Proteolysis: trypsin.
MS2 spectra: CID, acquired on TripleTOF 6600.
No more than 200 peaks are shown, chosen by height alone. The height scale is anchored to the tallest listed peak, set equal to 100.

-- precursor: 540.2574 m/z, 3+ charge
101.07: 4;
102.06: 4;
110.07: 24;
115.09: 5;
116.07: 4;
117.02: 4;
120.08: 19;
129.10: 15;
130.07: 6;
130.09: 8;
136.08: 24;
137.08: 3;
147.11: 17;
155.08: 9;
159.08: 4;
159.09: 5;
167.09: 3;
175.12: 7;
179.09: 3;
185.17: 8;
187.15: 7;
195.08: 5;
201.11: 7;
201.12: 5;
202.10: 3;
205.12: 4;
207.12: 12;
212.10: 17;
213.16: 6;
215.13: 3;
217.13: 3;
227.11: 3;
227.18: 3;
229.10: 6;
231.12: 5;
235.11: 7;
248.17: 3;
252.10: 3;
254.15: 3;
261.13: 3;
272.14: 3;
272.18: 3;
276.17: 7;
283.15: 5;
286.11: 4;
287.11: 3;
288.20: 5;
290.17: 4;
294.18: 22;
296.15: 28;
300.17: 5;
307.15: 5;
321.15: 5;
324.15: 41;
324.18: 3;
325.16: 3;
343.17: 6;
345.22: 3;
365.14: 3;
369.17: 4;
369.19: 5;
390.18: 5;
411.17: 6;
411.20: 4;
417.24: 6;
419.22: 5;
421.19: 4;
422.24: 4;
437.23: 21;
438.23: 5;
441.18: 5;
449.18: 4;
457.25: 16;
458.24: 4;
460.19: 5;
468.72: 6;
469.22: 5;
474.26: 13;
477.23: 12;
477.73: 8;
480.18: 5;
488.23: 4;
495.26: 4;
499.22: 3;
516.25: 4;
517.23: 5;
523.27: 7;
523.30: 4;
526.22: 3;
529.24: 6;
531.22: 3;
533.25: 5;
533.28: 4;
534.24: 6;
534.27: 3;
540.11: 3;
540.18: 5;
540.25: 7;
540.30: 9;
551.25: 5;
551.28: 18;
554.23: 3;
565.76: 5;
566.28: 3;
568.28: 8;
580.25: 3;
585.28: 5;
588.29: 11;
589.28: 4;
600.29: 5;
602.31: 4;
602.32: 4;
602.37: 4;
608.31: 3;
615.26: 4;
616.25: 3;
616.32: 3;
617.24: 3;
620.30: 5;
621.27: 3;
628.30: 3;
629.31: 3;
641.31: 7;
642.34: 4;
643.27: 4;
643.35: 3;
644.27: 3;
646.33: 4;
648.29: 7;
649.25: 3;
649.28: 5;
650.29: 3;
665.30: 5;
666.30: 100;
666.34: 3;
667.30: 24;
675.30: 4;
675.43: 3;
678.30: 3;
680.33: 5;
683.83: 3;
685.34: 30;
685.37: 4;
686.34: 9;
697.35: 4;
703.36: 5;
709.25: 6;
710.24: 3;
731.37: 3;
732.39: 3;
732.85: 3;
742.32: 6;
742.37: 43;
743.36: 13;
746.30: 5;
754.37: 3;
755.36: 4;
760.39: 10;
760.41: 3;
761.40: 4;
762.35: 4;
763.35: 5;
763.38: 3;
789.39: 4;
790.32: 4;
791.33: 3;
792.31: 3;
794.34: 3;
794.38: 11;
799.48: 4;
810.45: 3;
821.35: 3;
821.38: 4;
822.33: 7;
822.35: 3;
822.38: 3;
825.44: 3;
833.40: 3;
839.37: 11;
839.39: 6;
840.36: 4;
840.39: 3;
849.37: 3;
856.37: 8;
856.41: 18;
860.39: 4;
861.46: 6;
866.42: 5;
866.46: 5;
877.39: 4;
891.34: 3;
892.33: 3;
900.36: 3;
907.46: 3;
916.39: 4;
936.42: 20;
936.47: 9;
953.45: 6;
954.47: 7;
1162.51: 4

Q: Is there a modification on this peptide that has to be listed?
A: Negative.

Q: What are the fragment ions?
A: 110.07 -> H immonium; 120.08 -> F immonium; 129.10 -> y1-H2O; 130.09 -> y1-NH3; 136.08 -> Y immonium; 137.08 -> Y immonium 13C; 147.11 -> y1; 159.09 -> W immonium; 294.18 -> y2; 296.15 -> a2; 324.15 -> b2; 343.17 -> y5²⁺; 419.22 -> b3-H2O; 437.23 -> b3; 438.23 -> b3 13C; 441.18 -> internal NDPN; 457.25 -> y3; 468.72 -> y8-NH3²⁺; 477.23 -> y8²⁺; 516.25 -> b9²⁺; 529.24 -> internal WIND; 534.24 -> precursor-H2O³⁺; 551.28 -> b4; 588.29 -> y4; 648.29 -> b5-H2O; 649.28 -> b5-NH3; 666.30 -> b5; 667.30 -> b5 13C; 685.34 -> y5; 686.34 -> y5 13C; 732.85 -> y12-NH3²⁺; 742.37 -> y6; 763.35 -> b6; 839.37 -> y7-NH3; 856.41 -> y7; 860.39 -> b7-NH3; 877.39 -> b7; 936.42 -> y8-NH3; 953.45 -> y8; 1162.51 -> b10

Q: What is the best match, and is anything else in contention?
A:
- HWINDPNGPMYFK, 99%

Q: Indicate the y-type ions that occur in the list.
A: y1, y2, y3, y4, y5, y6, y7 and y8.

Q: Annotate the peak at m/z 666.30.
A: m/z 666.30 = b5; the first 5 residues (HWIND), charge 1+.